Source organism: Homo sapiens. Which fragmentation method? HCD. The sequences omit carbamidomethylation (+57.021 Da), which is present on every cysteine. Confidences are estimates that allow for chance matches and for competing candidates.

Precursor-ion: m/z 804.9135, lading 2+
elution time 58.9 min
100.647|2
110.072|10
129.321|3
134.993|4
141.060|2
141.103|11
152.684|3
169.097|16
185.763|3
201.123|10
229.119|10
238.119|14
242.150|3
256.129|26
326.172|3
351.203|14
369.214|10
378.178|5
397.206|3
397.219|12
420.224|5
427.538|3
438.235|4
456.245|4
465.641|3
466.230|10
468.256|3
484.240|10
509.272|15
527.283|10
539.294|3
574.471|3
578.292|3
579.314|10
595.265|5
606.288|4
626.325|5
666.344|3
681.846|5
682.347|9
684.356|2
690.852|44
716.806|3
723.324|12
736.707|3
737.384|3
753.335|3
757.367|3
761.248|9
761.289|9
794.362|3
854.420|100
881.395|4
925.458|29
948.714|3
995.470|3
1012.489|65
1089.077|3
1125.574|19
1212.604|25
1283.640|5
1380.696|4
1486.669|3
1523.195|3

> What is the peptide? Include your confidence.
DLPASLSAPMSAAHQL, 0.99

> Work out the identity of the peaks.
- immonium H, 110.07
- PA-CO internal, 141.10
- PA internal, 169.10
- a2, 201.12
- b2, 229.12
- PAS-H2O internal, 238.12
- y2-H2O, 242.15
- PAS internal, 256.13
- b3, 326.17
- a4, 369.21
- b4, 397.21
- y3, 397.22
- a5, 456.25
- b5-H2O, 466.23
- y4, 468.26
- b5, 484.24
- PASLSA internal, 527.28
- y5, 539.29
- b6-H2O, 579.31
- PMSAAH internal, 595.27
- y6, 626.33
- b7-H2O, 666.34
- y14-H2O(2+), 681.85
- b7, 684.36
- y14(2+), 690.85
- b8-H2O, 737.38
- y7, 757.37
- y8, 854.42
- y9, 925.46
- y10-NH3, 995.47
- y10, 1012.49
- y11, 1125.57
- b13, 1212.60
- y13, 1283.64
- y14, 1380.70